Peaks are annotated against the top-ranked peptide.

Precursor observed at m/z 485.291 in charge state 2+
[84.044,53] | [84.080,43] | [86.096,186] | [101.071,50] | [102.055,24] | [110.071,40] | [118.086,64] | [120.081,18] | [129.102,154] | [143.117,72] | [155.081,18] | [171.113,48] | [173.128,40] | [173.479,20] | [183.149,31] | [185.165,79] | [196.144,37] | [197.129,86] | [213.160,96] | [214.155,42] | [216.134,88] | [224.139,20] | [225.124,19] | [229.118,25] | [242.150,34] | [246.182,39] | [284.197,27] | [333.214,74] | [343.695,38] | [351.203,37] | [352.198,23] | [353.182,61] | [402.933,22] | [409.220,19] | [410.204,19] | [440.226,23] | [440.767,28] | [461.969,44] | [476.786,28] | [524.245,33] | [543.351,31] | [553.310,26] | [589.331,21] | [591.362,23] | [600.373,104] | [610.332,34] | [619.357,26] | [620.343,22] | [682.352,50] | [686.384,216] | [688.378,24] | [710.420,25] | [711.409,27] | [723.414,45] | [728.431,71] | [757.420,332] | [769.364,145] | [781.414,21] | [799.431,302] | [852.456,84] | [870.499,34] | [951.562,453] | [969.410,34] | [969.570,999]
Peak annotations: 84.044 -> immonium Q-NH3, 84.080 -> immonium K-NH3, 86.096 -> immonium L/I, 101.071 -> a1, 118.086 -> y1, 214.155 -> a2, 224.139 -> b2-H2O, 225.124 -> b2-NH3, 242.150 -> b2, 246.182 -> y2, 333.214 -> y3, 352.198 -> b3-H2O, 353.182 -> b3-NH3, 409.220 -> b4-H2O, 410.204 -> b4-NH3, 543.351 -> y5, 600.373 -> y6, 619.357 -> b6-H2O, 620.343 -> b6-NH3, 710.420 -> y7-H2O, 711.409 -> y7-NH3, 728.431 -> y7, 969.570 -> parent
Hits:
1. QLQGPISKV | 99%
Theoretical neutral mass: 968.5655 Da; Explained intensity: 41%; Cleavages seen: 6 of 8; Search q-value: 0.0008; Protein's organism: Homo sapiens; Stretches of unproven order: Q1-L2, P5-I6

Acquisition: Organism of origin: Homo sapiens. Sample conditions: run type: fraction series; strain: SK-N-MC expressing HLA-A*02:01; material: cells; health: Ewing sarcoma; treatment: untreated; extract: HLA class I peptides (bb7.2 immunoprecipitation); fraction: 6. These peptides were analyzed without prior protease digestion. Acquisition was done on Orbitrap Fusion.